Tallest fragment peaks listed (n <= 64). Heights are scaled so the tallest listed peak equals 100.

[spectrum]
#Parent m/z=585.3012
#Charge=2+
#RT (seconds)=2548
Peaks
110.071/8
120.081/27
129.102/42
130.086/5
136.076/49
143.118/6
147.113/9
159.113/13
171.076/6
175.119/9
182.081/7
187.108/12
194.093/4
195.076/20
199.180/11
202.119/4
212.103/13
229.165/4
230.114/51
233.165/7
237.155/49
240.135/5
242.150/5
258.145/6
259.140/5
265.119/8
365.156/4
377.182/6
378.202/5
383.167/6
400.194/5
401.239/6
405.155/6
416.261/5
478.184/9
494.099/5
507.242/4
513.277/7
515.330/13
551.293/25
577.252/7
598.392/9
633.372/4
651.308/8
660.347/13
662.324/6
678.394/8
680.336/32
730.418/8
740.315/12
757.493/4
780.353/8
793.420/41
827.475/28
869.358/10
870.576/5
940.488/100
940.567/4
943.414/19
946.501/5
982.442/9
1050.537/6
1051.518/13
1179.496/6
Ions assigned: 182.08 is y1 +Y, 551.29 is y4 +NRV, 680.34 is y5 +E, 793.42 is y6 +I, 940.49 is y7 +F, 230.11 is b2 +TQ, 377.18 is b3 +F, 662.32 is y5-H2O, 1050.54 is y8-H2O, 1051.52 is y8-NH3, 212.10 is b2-H2O, 202.12 is a2, 400.19 is int(ENR), 513.28 is int(IENR), 120.08 is imm(F), 136.08 is imm(Y)
Putative peptide: TQFIENRVY
How sure: 0.99
Mods: none; Error: +0.1 ppm; Matched intensity: 46%; Backbone bonds with an ion: 5 of 8; Precursor neutral mass: 1168.588 Da

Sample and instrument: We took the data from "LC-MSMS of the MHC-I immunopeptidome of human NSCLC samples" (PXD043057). The specimen is from Homo sapiens. The sample: material: lung tumor tissue; clinical group: non-small cell lung carcinoma; extract: MHC class I immunoprecipitation (W6/32), eluted peptides. Prep note: protease digestion skipped. The instrument used was orbitrap.